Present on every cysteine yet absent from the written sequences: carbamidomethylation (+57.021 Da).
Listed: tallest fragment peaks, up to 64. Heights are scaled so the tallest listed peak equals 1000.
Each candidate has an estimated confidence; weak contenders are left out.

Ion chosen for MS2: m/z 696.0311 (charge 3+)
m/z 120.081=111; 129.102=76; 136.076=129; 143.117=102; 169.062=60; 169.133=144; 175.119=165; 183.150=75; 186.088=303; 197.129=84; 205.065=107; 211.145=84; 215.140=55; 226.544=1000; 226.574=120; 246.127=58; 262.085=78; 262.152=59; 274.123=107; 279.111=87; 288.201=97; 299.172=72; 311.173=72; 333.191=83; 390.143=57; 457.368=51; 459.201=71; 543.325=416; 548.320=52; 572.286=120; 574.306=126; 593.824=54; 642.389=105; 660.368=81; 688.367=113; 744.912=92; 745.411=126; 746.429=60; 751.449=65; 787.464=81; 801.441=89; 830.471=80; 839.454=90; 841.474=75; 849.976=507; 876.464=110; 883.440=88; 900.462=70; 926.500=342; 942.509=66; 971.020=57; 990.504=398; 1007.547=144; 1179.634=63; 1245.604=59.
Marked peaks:
mz,ion
175.119,y1
262.152,y2
333.191,y3
543.325,y5
642.389,y6
876.464,y8
990.504,y9
186.088,b2
299.172,b3
459.201,b4
572.286,b5
900.462,b8
926.500,y9-CH4SO
169.062,b2-NH3
883.440,b8-NH3
311.173,internal NPV
Suggested sequence: ANICIITNPVNSM(+15.99)VPIASR
How sure: 0.99
Elemental formula: C88H152N26O28S2
Monoisotopic mass: 2085.0711 Da
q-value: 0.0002
Protein match: malate dehydrogenase (FOMPIDRAFT_1152597, S8DUW8)
Stretches of unproven order: A1-N2, I6-N8, P9-V10, S12-M13, P15-I16

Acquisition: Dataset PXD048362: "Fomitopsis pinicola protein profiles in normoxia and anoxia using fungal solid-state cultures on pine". The sample was obtained from Fomitopsis pinicola. Digest: trypsin. Measurements were performed with Orbitrap Exploris 480 as the instrument.